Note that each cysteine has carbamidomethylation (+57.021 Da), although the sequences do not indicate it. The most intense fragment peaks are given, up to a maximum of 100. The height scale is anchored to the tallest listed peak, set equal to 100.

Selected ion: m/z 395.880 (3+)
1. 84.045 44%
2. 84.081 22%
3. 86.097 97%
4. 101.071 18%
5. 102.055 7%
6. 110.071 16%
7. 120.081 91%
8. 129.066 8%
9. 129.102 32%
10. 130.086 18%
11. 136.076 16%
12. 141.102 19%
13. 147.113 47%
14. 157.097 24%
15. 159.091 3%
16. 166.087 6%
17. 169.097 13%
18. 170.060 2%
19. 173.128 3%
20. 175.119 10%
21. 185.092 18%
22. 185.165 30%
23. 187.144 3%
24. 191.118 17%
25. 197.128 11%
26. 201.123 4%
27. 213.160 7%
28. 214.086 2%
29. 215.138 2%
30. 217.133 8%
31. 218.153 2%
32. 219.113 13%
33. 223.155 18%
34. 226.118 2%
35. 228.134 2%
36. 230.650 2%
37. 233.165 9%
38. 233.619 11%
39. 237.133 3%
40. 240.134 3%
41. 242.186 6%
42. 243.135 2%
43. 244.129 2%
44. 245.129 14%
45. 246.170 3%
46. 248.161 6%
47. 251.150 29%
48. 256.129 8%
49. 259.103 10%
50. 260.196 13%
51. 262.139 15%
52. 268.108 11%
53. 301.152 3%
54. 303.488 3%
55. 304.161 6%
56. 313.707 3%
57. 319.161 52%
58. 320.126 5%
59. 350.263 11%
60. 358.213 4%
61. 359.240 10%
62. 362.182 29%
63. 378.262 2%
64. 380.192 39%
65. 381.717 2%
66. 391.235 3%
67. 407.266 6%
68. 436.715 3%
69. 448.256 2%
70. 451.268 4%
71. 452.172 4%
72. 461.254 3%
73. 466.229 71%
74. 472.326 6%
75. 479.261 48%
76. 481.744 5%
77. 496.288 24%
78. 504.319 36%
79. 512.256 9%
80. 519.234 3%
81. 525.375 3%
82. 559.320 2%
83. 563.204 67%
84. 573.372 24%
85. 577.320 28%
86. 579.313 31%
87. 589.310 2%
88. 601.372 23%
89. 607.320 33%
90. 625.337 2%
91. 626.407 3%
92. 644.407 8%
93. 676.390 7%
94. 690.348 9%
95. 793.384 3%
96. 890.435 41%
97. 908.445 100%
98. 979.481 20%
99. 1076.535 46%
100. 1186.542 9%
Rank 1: HIEVQIFGDK
Chance of being right: 0.99
Could also be: none close
Elemental formula: C54H84N14O16; Calculated monoisotopic mass: 1184.6190 Da; Matched intensity: 49%; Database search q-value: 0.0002; Measured neutral mass: 1184.618 Da; Residues whose order the peaks leave open: H1-I2
Fragment matches: imm E-H2O (84.045), imm K-NH3 (84.081), imm L/I (86.097), imm Q (101.071), imm E (102.055), imm H (110.071), imm F (120.081), y1-H2O (129.102), y1-NH3 (130.086), y1 (147.113), int IE-CO (215.138), a2 (223.155), int VQ (228.134), y4++ (233.619), b4++ (240.134), int IE (243.135), y2-H2O (244.129), b2 (251.150), y2 (262.139), y3-H2O (301.152), b5++ (304.161), y3 (319.161), int FGD (320.126), b3-H2O (362.182), b3 (380.192), a4 (451.268), b4-H2O (461.254), y4 (466.229), b4 (479.261), y5 (579.313), b5-H2O (589.310), b5 (607.320), y6-NH3 (690.348)

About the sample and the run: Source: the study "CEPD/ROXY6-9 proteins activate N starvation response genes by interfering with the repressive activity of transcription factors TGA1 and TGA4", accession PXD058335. The sample analysed here came from Arabidopsis thaliana. Recorded for this sample: strain: Col-0; material: root; treatment: biotin 150 µM, 1 h; extract: streptavidin pull-down of biotinylated proteins. Proteins were subjected to digestion with trypsin. Spectra were acquired on Q Exactive HF. Processing: isotope clusters collapsed and converted to charge 1; other peaks left as measured.